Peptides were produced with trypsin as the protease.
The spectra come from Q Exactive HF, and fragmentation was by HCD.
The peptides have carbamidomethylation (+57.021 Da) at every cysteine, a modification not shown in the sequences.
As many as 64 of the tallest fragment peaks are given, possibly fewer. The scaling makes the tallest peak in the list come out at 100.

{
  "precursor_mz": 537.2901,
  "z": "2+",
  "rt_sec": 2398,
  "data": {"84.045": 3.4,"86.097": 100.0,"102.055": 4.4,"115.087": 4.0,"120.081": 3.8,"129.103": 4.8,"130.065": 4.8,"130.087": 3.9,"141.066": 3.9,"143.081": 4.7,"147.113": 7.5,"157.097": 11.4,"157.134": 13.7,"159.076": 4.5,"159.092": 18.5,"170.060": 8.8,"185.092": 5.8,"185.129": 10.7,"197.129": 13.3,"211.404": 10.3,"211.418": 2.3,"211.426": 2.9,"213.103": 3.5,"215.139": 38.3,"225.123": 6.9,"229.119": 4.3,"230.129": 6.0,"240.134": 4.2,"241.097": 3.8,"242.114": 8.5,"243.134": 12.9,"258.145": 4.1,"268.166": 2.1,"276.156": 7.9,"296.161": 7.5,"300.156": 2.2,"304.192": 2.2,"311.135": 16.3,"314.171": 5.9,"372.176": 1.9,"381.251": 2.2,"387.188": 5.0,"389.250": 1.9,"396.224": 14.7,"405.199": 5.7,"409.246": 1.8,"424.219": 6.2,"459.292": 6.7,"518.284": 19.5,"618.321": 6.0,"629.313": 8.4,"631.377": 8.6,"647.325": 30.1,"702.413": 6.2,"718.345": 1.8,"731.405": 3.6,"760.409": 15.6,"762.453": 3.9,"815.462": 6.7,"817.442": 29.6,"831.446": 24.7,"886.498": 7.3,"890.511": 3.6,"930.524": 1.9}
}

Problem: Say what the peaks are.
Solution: 147.113 [y1 +K], 276.156 [y2 +E], 405.199 [y3 +E], 518.284 [y4 +L], 647.325 [y5 +E], 760.409 [y6 +L], 831.446 [y7 +A], 243.134 [b2 +EL], 314.171 [b3 +A], 129.103 [y1-H2O], 130.087 [y1-NH3], 258.145 [y2-H2O], 387.188 [y3-H2O], 629.313 [y5-H2O], 225.123 [b2-H2O], 296.161 [b3-H2O], 409.246 [b4-H2O], 102.055 [a1], 215.139 [a2], 157.134 [internal-LA-CO], 185.129 [internal-LA], 372.176 [internal-ELE], 84.045 [immonium E-H2O], 86.097 [immonium L/I]

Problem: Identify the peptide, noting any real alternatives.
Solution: ELALELEEK (0.99)

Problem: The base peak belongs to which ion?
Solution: m/z 86.097 is assigned as immonium L/I, that is, the immonium ion of leucine or isoleucine.